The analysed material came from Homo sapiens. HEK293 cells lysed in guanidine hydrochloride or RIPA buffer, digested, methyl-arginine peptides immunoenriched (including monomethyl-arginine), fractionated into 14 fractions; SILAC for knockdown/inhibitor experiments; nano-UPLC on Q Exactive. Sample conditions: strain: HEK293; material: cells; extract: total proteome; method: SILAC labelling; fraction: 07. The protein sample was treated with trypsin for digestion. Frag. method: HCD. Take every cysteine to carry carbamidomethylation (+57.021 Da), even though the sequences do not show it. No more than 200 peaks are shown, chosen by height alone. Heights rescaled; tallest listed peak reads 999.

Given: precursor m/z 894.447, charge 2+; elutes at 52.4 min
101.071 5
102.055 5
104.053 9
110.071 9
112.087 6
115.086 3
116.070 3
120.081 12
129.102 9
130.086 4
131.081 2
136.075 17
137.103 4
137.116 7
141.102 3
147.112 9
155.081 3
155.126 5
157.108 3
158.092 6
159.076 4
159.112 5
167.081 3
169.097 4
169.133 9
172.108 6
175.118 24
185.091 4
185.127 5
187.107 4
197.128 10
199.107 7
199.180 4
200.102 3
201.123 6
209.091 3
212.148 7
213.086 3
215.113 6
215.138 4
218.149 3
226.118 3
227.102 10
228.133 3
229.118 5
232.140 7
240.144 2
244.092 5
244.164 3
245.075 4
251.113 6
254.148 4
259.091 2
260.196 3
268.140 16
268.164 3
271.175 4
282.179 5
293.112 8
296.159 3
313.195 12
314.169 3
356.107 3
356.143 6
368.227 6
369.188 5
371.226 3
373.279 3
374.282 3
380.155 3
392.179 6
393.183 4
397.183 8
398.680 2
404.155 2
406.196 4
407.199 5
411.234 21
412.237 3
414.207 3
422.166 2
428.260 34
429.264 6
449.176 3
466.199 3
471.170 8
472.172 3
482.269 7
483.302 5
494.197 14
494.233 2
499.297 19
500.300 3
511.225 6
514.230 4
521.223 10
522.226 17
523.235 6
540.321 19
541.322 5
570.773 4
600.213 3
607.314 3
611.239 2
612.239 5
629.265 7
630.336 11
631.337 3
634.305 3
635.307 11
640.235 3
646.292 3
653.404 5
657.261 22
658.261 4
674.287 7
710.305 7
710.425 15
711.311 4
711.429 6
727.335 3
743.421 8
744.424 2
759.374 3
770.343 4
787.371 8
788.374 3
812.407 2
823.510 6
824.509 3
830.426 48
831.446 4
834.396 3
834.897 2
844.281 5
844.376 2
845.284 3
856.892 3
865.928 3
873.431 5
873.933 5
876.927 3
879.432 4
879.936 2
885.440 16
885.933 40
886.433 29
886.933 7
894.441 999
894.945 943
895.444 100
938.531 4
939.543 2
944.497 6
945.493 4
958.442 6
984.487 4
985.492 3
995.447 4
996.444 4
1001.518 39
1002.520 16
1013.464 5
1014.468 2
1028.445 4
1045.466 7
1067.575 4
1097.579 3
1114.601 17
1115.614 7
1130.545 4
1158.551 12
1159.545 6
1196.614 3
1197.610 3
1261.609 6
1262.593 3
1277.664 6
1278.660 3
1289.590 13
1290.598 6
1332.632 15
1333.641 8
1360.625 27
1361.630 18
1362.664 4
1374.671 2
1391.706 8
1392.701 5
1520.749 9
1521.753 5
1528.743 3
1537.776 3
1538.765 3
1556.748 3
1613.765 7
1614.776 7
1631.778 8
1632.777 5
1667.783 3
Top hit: (pyro)-QRENYLGNSLMAPVGR
Match confidence: very high
Monoisotopic mass: 1786.8785 Da; Source protein: Multiple myeloma tumor-associated protein 2 (MMTAG2, Q9BU76); Precursor neutral mass: 1786.879 Da; Residues the ladder does not order: Q1-R2, P13-V14
Annotation:
* 894.44 = prec²⁺
* 894.95 = prec²⁺ M+1
* 895.44 = prec²⁺ M+2
* 885.93 = prec-NH3²⁺
* 1001.52 = y(10)
* 428.26 = y(4)
* 886.43 = prec-NH3²⁺ M+1
* 1360.63 = b(12)
* 175.12 = y(1)
* 657.26 = b(5)-NH3
* 411.23 = y(4)-NH3
* 499.30 = y(5)
* 1361.63 = b(12) M+1
* 1114.60 = y(11)
* 136.08 = Imm-Y
* 268.14 = b(2)
* 1002.52 = y(10) M+1
* 885.44 = prec-H2O²⁺
* 1332.63 = a(12)
* 494.20 = b(4)-NH3
* 1289.59 = b(11)
* 313.20 = y(3)-H2O
* 1158.55 = b(10)
* 630.34 = y(6)
* 197.13 = internal-PV
* 169.13 = internal-PV-CO
* 1520.75 = y(14)
* 104.05 = Imm-M
* 743.42 = y(7)
* 1391.71 = y(13)
* 1333.64 = a(12) M+1
* 787.37 = b(6)
* 397.18 = b(3)
* 1613.77 = b(15)
* 232.14 = y(2)
* 1045.47 = b(9)
* 674.29 = b(5)
* 886.93 = prec-NH3²⁺ M+2
* 1614.78 = b(15) M+1
* 482.27 = y(5)-NH3
* 1290.60 = b(11) M+1
* 1277.66 = y(12)
* 251.11 = b(2)-NH3
* 158.09 = y(1)-NH3
* 429.26 = y(4) M+1
* 112.09 = Imm-R-NH3
* 1159.55 = b(10) M+1
* 944.50 = y(9)
* 215.11 = y(2)-NH3
* 201.12 = internal-SL
* 511.23 = b(4)
* 958.44 = b(8)
* 101.07 = Imm-Q
* 1521.75 = y(14) M+1
* 244.09 = internal-EN
* 1392.70 = y(13) M+1
* 102.06 = Imm-E
* 369.19 = a(3)
* 254.15 = internal-PVG
* 770.34 = b(6)-NH3
* 984.49 = y(10)-NH3
* 658.26 = b(5)-NH3 M+1
* 169.10 = internal-AP
* 570.77 = b(10)-H2O²⁺
* 945.49 = y(9) M+1
* 514.23 = b(9)-H2O²⁺
* 1028.45 = b(9)-NH3
* 1556.75 = b(14)
* 1278.66 = y(12) M+1
* 646.29 = a(5)
* 788.37 = b(6) M+1
* 268.16 = internal-APV
* 985.49 = y(10)-NH3 M+1
* 380.16 = b(3)-NH3
* 631.34 = y(6) M+1
* 500.30 = y(5) M+1
* 141.10 = internal-AP-CO
* 412.24 = y(4)-NH3 M+1
* 1097.58 = y(11)-NH3
* 759.37 = a(6)
* 157.11 = y(1)-H2O
* 1374.67 = y(13)-NH3
* 744.42 = y(7) M+1
* 240.14 = a(2)